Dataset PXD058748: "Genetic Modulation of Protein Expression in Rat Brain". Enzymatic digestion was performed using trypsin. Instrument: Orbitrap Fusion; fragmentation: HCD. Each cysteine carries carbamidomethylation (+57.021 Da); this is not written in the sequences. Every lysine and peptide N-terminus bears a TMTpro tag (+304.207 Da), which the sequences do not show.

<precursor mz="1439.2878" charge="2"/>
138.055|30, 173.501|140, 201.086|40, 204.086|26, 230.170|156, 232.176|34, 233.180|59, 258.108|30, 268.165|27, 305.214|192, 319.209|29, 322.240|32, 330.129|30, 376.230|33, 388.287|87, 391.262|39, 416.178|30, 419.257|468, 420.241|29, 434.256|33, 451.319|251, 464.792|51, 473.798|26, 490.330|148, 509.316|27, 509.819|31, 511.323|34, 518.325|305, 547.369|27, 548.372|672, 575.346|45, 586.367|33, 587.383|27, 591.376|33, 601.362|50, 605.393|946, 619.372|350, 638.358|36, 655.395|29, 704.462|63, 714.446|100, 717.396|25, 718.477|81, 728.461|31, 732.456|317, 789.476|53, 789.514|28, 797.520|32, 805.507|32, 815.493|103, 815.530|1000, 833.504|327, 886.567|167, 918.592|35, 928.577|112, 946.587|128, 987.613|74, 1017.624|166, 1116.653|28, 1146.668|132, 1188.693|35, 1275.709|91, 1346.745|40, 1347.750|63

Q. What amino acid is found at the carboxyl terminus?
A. Lysine, written K.

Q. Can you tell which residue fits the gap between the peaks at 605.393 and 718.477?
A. The peaks are 113.084 apart, matching leucine or isoleucine (L/I) with residue mass 113.084.

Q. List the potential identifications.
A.
1. NVTLTLAEEASQEAETAPLGPK, 0.99

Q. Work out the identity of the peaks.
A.
y1: 451.32
y2: 548.37
y3: 605.39
y4: 718.48
y5: 815.53
y6: 886.57
y7: 987.61
y8: 1116.65
b1: 419.26
b2: 518.33
b3: 619.37
b4: 732.46
b5: 833.50
b6: 946.59
b7: 1017.62
b8: 1146.67
b9: 1275.71
b10: 1346.75
y3-H2O: 587.38
b3-H2O: 601.36
b4-H2O: 714.45
b5-H2O: 815.49
b6-H2O: 928.58
a1: 391.26
a2: 490.33
a3: 591.38
a4: 704.46
a5: 805.51
a6: 918.59
internal AE: 201.09
internal QE: 258.11
internal PLG: 268.17
internal AEE: 330.13
internal EASQ: 416.18
intact tag: 305.21
b10 M+1: 1347.75

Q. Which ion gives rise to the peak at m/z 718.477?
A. The peak at m/z 718.477 is assigned to y4, which represents the last 4 residues (LGPK), charge 1+.

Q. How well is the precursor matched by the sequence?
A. -0.6 ppm, based on a calculated m/z of 1439.2887.

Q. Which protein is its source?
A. Amyloid beta precursor protein binding family B member 1 (Apbb1, P46933), residues 90 to 111.

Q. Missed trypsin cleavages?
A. The peptide contains none.